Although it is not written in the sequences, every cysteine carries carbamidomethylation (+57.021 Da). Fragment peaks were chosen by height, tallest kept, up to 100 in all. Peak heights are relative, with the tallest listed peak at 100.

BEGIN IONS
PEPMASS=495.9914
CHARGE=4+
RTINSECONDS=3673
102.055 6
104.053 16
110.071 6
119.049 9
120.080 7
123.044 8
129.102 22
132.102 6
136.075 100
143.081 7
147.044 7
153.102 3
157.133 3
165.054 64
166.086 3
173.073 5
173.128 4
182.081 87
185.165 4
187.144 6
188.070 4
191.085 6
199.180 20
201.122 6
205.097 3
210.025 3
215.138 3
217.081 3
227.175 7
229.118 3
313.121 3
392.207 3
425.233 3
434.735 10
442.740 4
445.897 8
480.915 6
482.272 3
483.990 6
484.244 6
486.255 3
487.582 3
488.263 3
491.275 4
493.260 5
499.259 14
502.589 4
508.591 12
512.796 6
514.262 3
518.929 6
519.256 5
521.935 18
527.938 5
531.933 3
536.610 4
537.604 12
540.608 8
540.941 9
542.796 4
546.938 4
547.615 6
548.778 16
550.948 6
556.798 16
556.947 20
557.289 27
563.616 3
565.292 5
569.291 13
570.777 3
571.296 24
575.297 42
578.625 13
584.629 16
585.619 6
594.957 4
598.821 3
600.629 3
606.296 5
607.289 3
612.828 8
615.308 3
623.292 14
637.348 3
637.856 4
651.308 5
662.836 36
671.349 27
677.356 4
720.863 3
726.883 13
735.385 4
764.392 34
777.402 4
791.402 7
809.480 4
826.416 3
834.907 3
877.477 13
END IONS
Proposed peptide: LDERTPRLMPDKESMY
Match confidence: high, 99%
Chemical formula: C84H137N23O28S2; Calculated monoisotopic mass: 1979.9445 Da; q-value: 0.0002; Source protein: Ganglioside-induced differentiation-associated protein 1 (GDAP1, Q8TB36); Species: Homo sapiens; Order taken from the database: E3-R4, P6-R7, P10-D11
Matched peaks: 136.075 immonium Y, 182.081 y(1)+, 662.836 b(11)++, 556.947 b(14)+++, 556.798 b(9)++, 104.053 immonium M, 623.292 y(15)+++, 726.883 b(12)++, 434.735 b(7)++, 791.402 b(13)++, 201.122 a(2)+, 102.055 immonium E, 527.938 b(13)+++, 491.275 b(8)++, 313.121 y(2)+, 514.262 b(4)+, 229.118 b(2)+, 600.629 b(15)+++, 482.272 b(8)-H2O++, 826.416 b(14)-NH3++, 615.308 b(5)+

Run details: Sample organism: Homo sapiens. Recorded for this sample: material: prefrontal cortex, sarkosyl-insoluble filament extract; clinical group: FTLD-TDP type C; extract: sarkosyl-insoluble, chymotrypsin digest; fraction: 4. Digestion protease: chymotrypsin. MS/MS on Q Exactive Plus, fragmentation by HCD.